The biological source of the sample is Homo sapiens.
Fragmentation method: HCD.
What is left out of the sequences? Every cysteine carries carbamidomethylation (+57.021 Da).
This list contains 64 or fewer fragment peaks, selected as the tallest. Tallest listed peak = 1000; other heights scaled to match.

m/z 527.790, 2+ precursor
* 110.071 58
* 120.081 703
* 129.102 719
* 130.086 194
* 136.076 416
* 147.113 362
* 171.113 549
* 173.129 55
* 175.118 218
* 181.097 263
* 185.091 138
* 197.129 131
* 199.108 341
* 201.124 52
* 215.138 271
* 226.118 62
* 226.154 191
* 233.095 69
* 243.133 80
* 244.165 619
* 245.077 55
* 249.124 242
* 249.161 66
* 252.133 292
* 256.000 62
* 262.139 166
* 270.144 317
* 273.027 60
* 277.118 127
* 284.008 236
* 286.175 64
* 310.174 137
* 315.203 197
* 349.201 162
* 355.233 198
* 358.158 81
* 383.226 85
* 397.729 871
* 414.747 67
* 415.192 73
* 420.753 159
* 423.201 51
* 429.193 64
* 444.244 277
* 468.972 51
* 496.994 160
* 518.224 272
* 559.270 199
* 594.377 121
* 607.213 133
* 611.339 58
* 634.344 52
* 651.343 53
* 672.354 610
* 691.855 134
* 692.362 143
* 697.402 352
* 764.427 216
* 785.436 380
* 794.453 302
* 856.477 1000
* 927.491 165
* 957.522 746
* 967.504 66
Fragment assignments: y1 at 147.113; y2 at 244.165; y3 at 315.203; y4 at 444.244; y5 at 559.270; y6 at 672.354; y7 at 785.436; y8 at 856.477; y9 at 957.522; b2 at 199.108; b3 at 270.144; b4 at 383.226; b6 at 611.339; y1-H2O at 129.102; y1-NH3 at 130.086; y2-H2O at 226.154; b2-H2O at 181.097; b3-H2O at 252.133; a2 at 171.113; a4 at 355.233; internal DE at 245.077; internal TAI at 286.175; internal LDE at 358.158
Leading candidate: PTAILDEAPK
Estimated confidence: almost certain
Modified residues: none
Molecular formula: C47H79N11O16
Calculated mass: 1053.5706 Da
Source protein: Splicing factor YJU2 (YJU2, Q9BW85)
Measured neutral mass: 1053.565 Da
Order not shown by the fragments: none